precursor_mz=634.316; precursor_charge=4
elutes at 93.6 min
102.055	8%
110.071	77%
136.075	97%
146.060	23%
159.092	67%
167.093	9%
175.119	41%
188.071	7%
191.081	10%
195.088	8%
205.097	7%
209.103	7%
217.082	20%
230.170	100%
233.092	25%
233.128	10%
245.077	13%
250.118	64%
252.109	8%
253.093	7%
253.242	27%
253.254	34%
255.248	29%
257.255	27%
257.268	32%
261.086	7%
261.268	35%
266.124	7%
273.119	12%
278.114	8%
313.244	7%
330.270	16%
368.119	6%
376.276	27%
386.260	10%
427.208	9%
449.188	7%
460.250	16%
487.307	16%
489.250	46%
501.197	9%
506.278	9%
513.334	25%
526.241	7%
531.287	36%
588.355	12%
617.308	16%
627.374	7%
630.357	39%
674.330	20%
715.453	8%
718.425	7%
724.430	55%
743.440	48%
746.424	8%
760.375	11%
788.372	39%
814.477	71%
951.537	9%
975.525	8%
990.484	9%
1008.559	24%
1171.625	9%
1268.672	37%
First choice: (+229.16)-SGDQGNWEILDDHNPNHK(+229.16)
Est. probability: 99%
Modified residues: a TMT 6/10/11-plex tag on the N-terminus and a TMT 6/10/11-plex tag on K18
Molecular formula: C103[13C]8H166N30[15N]2O36
Calculated monoisotopic mass: 2533.2352 Da
Observed mass: 2533.235 Da
Order not shown by the fragments: S1-D3, W7-D12, H13-N14
Fragment annotation: 102.055 Imm-E; 110.071 Imm-H; 159.092 Imm-W; 230.170 intact tag; 368.119 internal DDH; 376.276 y1; 489.250 b3; 513.334 y2; 617.308 b4; 627.374 y3; 674.330 b5; 724.430 y4; 760.375 a6; 788.372 b6; 975.525 y6

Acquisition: The sample is from Mytilus galloprovincialis. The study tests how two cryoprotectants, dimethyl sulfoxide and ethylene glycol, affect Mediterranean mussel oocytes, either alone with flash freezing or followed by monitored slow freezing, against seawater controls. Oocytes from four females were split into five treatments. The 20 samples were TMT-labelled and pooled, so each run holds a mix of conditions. Recorded for this sample: material: oocytes; multiplexed conditions: seawater control, DMSO 1.5 M, ethylene glycol 1.5 M, each cryoprotectant with flash freezing or monitored slow freezing; fraction: 3. Cleavage enzyme: trypsin. Recorded on LTQ Orbitrap Elite.